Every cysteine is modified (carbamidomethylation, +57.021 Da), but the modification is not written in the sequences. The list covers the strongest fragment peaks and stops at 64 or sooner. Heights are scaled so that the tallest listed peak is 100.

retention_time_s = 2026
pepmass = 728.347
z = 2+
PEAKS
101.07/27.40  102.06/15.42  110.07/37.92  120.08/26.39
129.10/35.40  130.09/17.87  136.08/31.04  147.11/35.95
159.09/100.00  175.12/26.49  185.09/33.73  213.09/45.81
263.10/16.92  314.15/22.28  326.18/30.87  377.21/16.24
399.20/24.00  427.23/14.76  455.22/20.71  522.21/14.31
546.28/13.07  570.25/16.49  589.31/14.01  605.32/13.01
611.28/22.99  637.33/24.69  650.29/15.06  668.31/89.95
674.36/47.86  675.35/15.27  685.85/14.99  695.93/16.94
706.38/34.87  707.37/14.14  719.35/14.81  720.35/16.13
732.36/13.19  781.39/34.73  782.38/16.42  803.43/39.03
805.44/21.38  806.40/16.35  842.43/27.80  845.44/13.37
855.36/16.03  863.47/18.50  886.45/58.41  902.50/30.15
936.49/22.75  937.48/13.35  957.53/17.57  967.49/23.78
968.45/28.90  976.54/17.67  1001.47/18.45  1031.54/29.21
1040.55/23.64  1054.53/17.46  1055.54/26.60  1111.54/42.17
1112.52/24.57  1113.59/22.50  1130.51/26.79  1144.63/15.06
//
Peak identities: [(147.11, "y1"), (674.36, "y6"), (886.45, "y8"), (1001.47, "y9"), (1130.51, "y10"), (213.09, "b2"), (326.18, "b3"), (455.22, "b4"), (570.25, "b5"), (129.10, "y1-H2O"), (130.09, "y1-NH3"), (185.09, "a2"), (719.35, "precursor-H2O++"), (102.06, "Imm-E")]
Leading candidate: DPIEDPDPEVMAK 99%
Intensity explained: 25%
Backbone bonds with an ion: 6 of 12
Protein match: Heterogeneous nuclear ribonucleoprotein Q (SYNCRIP, O60506)
Position in protein: 324-336
Species: Homo sapiens
Specificity: one end was not made by the enzyme

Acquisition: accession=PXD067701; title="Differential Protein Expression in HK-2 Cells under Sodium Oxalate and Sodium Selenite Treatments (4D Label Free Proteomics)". The origin of the sample is Homo sapiens. Sample details: strain: HK-2; material: cells. Enzyme: trypsin. MS instrument: Q Exactive | fragmentation: HCD.